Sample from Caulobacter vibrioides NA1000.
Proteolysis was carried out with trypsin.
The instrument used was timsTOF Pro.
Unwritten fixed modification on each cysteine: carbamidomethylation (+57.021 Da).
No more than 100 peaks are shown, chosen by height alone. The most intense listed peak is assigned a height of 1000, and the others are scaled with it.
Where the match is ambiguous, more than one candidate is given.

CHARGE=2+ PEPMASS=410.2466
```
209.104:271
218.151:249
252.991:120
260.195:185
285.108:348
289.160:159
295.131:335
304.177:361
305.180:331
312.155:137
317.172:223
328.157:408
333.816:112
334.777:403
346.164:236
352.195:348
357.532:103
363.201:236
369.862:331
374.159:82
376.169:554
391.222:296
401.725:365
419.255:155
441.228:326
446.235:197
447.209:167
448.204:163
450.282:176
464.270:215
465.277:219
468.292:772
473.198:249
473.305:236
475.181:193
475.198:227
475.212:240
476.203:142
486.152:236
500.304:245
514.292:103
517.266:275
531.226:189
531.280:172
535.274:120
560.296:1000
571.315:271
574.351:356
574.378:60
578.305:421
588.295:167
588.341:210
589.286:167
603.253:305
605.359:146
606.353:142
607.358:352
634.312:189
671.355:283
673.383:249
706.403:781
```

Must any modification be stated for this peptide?
No, none to report.

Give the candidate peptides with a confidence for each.
LTHHALK (fairly confident)

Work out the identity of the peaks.
mz,ion
260.195,y2
346.164,internal HHA
352.195,b3
401.725,prec-NH3^2
447.209,internal THHA
450.282,y4-H2O
468.292,y4
560.296,b5
605.359,y5
673.383,b6
706.403,y6

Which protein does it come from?
Type I restriction-modification system restriction subunit (CCNA_00659, A0A0H3C5A5), residues 878 to 884.

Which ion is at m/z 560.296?
The signal at m/z 560.296 corresponds to b5, namely the first 5 residues (LTHHA), charge 1+.